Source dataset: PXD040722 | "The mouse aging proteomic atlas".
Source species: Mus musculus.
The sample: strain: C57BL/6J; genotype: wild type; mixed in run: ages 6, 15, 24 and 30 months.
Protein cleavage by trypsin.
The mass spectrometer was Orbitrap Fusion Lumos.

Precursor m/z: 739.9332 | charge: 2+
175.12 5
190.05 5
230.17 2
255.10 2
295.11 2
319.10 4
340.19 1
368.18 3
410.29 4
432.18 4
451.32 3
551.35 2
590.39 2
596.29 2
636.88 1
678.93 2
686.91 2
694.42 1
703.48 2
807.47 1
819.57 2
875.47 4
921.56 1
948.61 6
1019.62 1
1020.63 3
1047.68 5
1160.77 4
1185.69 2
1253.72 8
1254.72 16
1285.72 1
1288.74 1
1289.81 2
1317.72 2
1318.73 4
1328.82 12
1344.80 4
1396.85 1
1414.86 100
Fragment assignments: 948.61 = y(5), 175.12 = y(1), 190.05 = b(1), 1047.68 = y(6), 410.29 = y(4)^2+, 319.10 = b(2), 1160.77 = y(7), 432.18 = b(3), 368.18 = b(3)-CH4SO, 255.10 = b(2)-CH4SO, 703.48 = y(3)-NH3, 1289.81 = y(8), 819.57 = y(4), 590.39 = y(2)-NH3
Match: [Acetyl]-M[Oxidation]ELVEVLK[TMTpro]R
Estimated confidence: 99%
Also possible: none in contention
Theoretical neutral mass: 1477.8499 Da; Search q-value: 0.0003; Source protein: NADH dehydrogenase [ubiquinone] 1 alpha subcomplex subunit 12 (Ndufa12, Q7TMF3); Location: 1-9; Protein's organism: Mus musculus; Observed mass: 1477.852 Da; Order taken from the database: V6-K8